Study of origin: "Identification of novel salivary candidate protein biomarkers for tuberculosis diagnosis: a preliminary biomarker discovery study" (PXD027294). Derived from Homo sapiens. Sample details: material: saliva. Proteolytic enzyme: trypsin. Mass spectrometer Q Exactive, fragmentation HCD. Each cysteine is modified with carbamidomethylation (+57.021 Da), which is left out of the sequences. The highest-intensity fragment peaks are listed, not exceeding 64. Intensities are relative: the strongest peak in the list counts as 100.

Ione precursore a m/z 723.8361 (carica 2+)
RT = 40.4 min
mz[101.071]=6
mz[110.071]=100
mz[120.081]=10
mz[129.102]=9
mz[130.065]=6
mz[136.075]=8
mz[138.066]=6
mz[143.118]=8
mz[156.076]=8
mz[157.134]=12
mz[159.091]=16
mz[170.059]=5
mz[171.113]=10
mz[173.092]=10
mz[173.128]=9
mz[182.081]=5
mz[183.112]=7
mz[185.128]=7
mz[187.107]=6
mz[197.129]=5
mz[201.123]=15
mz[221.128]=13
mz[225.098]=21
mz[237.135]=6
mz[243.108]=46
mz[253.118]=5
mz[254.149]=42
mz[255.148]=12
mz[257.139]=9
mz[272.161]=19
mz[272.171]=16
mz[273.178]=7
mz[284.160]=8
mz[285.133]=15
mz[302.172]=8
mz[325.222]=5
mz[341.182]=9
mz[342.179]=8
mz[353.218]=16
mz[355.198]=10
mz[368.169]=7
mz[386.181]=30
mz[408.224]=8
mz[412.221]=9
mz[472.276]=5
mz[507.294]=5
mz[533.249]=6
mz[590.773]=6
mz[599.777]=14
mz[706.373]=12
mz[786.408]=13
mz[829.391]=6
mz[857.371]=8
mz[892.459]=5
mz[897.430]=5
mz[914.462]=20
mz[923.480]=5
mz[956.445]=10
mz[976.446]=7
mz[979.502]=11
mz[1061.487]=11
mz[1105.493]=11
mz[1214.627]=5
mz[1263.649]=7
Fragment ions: 110.071 (H immonium), 243.108 (y2), 386.181 (b3), 225.098 (y2-H2O), 599.777 (y10²⁺), 221.128 (a2), 1061.487 (y9), 1105.493 (b9), 120.081 (F immonium), 342.179 (y3), 976.446 (b8), 368.169 (b3-H2O), 590.773 (y10-H2O²⁺), 829.391 (b7-H2O), 533.249 (b4)
Assignment: TFHFNTVEEVHS (very high)
Modifications: none
Molecular formula: C65H91N17O21
Calculated monoisotopic mass: 1445.6575 Da
Bonds covered: 6 of 11
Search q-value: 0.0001
Cleavage: one end was not made by the enzyme
Stretches of unproven order: T1-F2, N5-E8, H11-S12